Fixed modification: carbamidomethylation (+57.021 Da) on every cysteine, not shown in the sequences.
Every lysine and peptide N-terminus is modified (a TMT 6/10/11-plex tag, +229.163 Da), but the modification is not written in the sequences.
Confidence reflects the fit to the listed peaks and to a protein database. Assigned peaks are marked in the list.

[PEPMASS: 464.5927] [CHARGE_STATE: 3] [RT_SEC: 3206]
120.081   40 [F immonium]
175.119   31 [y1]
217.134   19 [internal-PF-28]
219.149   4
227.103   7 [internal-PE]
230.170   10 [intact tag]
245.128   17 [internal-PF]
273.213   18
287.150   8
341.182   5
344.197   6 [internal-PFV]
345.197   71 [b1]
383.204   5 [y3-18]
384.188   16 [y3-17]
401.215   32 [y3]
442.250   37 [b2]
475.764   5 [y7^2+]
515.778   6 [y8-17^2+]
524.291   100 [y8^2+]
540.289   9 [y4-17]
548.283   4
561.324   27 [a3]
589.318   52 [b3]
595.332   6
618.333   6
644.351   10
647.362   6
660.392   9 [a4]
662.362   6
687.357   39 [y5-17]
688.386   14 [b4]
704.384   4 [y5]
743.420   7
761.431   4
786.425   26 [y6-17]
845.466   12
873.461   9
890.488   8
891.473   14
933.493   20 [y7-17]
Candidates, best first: {"DPFVFRPER": "confident, 99%"}
Chemical formula: C62[13C]4H99N16[15N]O16; Calculated mass: 1390.7560 Da; Error: +0.2 ppm; Matched intensity: 83%; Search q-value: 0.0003; Protein: Cytochrome P450 1A2 (Cyp1a2, P00186); Position in protein: 421-429; Neutral mass: 1390.756 Da; Order taken from the database: F5-R6, P7-E8

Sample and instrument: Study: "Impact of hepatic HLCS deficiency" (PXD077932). This sample is of Mus musculus origin. Liver lysed in 8 M urea/TEAB, digested with LysC and trypsin, TMT 10-plex labelled, basic pH reverse-phase fractionation into 24 fractions, each run 2 h on Easy nLC 1200 with Orbitrap Fusion Lumos, HCD MS2. Sample details: run type: fraction series; material: liver; genotype: Hlcs floxed; time: 24 h fasted; tmt mix: eGFP-injected control and iCre-injected Hlcs liver knockout; fraction: 3. Digested with trypsin. Mass spectrometer: Orbitrap Fusion Lumos. Fragmentation method: HCD.